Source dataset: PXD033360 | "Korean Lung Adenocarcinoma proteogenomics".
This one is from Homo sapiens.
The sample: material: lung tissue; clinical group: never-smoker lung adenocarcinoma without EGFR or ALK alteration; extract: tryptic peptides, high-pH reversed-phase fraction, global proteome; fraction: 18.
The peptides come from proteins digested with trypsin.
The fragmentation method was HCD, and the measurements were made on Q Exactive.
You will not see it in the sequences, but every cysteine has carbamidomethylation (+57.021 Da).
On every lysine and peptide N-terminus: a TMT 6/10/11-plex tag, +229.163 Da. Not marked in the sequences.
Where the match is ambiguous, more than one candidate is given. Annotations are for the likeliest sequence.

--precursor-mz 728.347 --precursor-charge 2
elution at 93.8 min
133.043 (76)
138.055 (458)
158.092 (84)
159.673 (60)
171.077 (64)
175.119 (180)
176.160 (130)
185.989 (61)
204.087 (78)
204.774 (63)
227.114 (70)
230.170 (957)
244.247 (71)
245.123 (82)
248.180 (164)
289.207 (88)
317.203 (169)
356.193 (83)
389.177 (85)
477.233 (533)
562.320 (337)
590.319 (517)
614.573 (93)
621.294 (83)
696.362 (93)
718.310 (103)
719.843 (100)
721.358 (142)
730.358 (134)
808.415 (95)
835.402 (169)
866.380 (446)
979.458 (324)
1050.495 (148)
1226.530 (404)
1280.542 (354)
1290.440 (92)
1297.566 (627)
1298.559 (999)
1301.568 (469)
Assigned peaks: immonium C(cam) at 133.043; y1-NH3 at 158.092; y1 at 175.119; intact tag at 230.170; y2-NH3 at 245.123; a1 at 289.207; b1 at 317.203; y4-NH3 at 389.177; b2 at 477.233; a3 at 562.320; b3 at 590.319; y7 at 621.294; y8-NH3 at 718.310; b4 at 721.358; b5 at 835.402; y9 at 866.380; b7 at 979.458; b8 at 1050.495
Candidate sequences: {"SCIMNSGASGSR": "near certain"}
Modified residues: only the fixed ones
Molecular formula: C53[13C]4H99N18[15N]O21S2
Calculated monoisotopic mass: 1454.6809 Da
Bonds covered: 8 of 11
Protein: Disintegrin and metalloproteinase domain-containing protein 9 (ADAM9, Q13443)
Position in protein: 369-380
Residues the ladder does not order: S6-G7, S9-S11